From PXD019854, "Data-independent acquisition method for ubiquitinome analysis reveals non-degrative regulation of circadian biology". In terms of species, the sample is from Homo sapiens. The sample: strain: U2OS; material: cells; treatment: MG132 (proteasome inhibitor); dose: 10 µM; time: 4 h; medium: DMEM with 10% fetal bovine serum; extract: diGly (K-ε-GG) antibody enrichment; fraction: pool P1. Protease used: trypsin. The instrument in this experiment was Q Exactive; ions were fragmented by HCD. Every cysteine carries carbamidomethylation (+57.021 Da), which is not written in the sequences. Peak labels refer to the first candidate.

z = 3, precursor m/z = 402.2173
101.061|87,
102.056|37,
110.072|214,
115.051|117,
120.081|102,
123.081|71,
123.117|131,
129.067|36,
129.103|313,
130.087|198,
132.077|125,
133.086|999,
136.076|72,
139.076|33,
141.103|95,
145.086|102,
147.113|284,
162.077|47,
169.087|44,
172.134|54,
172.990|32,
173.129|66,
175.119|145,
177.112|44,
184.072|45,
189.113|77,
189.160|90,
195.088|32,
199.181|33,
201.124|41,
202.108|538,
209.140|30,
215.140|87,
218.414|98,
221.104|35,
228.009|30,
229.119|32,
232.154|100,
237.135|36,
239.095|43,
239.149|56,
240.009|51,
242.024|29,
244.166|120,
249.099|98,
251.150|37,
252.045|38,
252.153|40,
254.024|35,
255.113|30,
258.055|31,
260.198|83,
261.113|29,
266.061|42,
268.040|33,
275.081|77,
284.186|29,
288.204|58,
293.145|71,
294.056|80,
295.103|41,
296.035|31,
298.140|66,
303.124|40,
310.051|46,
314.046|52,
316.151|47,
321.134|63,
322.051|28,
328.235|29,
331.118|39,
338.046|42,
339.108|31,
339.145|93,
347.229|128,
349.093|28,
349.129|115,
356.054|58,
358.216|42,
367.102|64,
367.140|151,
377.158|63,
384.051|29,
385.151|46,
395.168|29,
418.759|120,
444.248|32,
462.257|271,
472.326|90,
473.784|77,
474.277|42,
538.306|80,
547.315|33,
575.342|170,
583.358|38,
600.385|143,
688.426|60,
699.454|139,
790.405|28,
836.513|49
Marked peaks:
y1 +K 147.113
y2 +L 260.198
y3 +S 347.229
y4 +D 462.257
y5 +L 575.342
y6 +L 688.426
b2 +NC 275.081
y1-H2O 129.103
y1-NH3 130.087
y4-H2O 444.248
b2-NH3 258.055
Top hit: NCK(gg)LLDSLK
Certainty: 99%
Other possibilities: -
Chemical formula: C50H89N15O17S
Bonds covered: 7 of 8
Protein match: Chromodomain-helicase-DNA-binding protein 8 (CHD8, Q9HCK8)
Position in protein: 957-965
Organism: Homo sapiens
Measured neutral mass: 1203.630 Da
Order not fixed by the main ion series: N1-C2
Likely co-fragmented peptide: LEQHVQALLR/3 at m/z 402.90, with y1 175.119, y2 288.204, y4 472.326, y5 600.385, y6 699.454, y7 836.513